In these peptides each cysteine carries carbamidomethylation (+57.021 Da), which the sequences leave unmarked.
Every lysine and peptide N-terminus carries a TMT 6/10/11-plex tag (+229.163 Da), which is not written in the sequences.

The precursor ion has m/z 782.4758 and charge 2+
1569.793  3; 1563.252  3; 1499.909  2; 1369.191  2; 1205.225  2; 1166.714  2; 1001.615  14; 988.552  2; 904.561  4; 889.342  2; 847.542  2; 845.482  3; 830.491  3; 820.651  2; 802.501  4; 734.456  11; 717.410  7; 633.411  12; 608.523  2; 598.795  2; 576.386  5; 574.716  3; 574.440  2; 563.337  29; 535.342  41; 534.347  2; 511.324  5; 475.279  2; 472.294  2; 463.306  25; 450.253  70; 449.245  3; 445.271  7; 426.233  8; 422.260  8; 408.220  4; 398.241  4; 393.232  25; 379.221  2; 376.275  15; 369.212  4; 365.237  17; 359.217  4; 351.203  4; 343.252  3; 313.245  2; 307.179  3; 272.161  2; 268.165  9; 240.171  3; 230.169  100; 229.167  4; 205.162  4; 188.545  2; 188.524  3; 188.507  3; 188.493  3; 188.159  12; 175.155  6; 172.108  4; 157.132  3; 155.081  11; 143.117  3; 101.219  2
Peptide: YGLPGLTGISK
Certainty: 0.99
Mods: only the fixed ones | Molecular formula: C67[13C]8H124N14[15N]2O19 | Share of listed intensity explained: 78% | Bonds covered: 10 of 10 | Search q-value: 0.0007 | Protein: Tripartite motif containing 35-30 (cimap1b, A0A671YE86)
Ions assigned:
int PG: 155.081
cleaved tag: 230.169
int GLP: 268.165
int GLT: 272.161
y5-NH3++: 359.217
a1: 365.237
int PGLT: 369.212
y1: 376.275
b1: 393.232
a2: 422.260
int PGLTG: 426.233
b2: 450.253
y2: 463.306
a3: 535.342
b3: 563.337
y3: 576.386
y4: 633.411
b5: 717.410
y5: 734.456
a6: 802.501
b6: 830.491
y6: 847.542
y7: 904.561
y8: 1001.615

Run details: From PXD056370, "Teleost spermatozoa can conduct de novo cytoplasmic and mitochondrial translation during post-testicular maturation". The biological material was derived from Sparus aurata. The peptides come from proteins digested with trypsin. The technique used to fragment the peptides was HCD.